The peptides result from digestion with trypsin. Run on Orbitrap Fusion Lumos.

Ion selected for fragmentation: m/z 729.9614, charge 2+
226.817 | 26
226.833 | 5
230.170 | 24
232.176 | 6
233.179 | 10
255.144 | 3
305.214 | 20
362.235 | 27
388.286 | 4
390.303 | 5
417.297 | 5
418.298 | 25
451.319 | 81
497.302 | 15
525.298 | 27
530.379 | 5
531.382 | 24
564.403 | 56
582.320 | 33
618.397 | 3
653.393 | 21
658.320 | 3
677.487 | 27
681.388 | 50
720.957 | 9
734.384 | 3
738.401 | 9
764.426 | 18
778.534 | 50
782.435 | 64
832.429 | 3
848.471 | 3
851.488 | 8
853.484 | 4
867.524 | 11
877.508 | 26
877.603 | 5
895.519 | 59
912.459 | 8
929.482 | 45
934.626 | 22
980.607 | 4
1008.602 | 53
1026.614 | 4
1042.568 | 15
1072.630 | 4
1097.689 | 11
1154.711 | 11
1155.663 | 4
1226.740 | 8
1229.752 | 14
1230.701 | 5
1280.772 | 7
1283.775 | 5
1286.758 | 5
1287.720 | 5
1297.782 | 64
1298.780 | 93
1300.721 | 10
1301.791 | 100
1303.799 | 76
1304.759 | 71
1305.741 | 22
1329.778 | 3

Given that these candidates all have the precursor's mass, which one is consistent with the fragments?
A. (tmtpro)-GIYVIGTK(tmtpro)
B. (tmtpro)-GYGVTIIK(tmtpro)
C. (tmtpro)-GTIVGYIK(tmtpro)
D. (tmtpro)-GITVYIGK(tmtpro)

B, sequence (tmtpro)-GYGVTIIK(tmtpro). Matched ions (b and y): 4 for A, 14 for B, 6 for C and 4 for D.

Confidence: very strong, 99%
Peak assignments: tag ion 305.214 | b1 362.235 | y1 451.319 | a2 497.302 | b2 525.298 | y2 564.403 | b3 582.320 | a4 653.393 | y3 677.487 | b4 681.388 | p-H2O++ 720.957 | b5-H2O 764.426 | y4 778.534 | b5 782.435 | a6 867.524 | b6-H2O 877.508 | y5 877.603 | b6 895.519 | y6 934.626 | a7 980.607 | b7 1008.602 | y7 1097.689